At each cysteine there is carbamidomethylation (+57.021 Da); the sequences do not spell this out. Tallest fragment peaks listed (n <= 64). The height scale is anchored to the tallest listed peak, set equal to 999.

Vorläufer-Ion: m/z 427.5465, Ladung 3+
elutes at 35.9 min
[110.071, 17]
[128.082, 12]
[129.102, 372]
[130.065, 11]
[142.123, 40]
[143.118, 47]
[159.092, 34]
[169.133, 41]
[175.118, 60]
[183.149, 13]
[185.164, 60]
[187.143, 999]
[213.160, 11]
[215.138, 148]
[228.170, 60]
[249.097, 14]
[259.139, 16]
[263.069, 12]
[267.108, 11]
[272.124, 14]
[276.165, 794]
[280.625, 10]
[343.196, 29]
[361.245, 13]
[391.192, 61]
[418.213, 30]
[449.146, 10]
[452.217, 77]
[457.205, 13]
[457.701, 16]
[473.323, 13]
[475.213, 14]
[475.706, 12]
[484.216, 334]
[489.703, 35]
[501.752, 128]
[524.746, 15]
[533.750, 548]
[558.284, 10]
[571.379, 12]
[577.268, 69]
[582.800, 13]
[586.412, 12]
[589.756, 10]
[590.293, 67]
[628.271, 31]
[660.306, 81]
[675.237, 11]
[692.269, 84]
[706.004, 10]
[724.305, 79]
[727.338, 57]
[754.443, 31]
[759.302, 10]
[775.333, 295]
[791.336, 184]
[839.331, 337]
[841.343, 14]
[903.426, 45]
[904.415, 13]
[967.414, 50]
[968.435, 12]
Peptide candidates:
  TLVKDM[Oxidation]WDTR: high, 99%
PTMs: oxidation on M6
Formula: C55H89N15O18S
Monoisotopic mass: 1279.6231 Da
Mass error: -4.2 ppm
Organism: Homo sapiens
Neutral mass: 1279.618 Da
Annotated peaks: Imm-W = 159.092 | y1 = 175.118 | int. LV-28 = 185.164 | a2 = 187.143 | int. LV = 213.160 | b2 = 215.138 | int. VK = 228.170 | y2-17 = 259.139 | int. DM[Oxidation] = 263.069 | y2 = 276.165 | y4-17^2+ = 280.625 | int. VKD = 343.196 | y3 = 391.192 | int. DM[Oxidation]W = 449.146 | y7-64^2+ = 452.217 | y7-18^2+ = 475.213 | y7-17^2+ = 475.706 | y7^2+ = 484.216 | y8-64^2+ = 501.752 | y8-18^2+ = 524.746 | y8^2+ = 533.750 | y4 = 577.268 | y9^2+ = 590.293 | y5-64 = 660.306 | y5 = 724.305 | y6-64 = 775.333 | y6 = 839.331 | y7-64 = 903.426

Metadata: Species sampled: Homo sapiens. Protein digestion was performed with trypsin. Fragmentation type: HCD.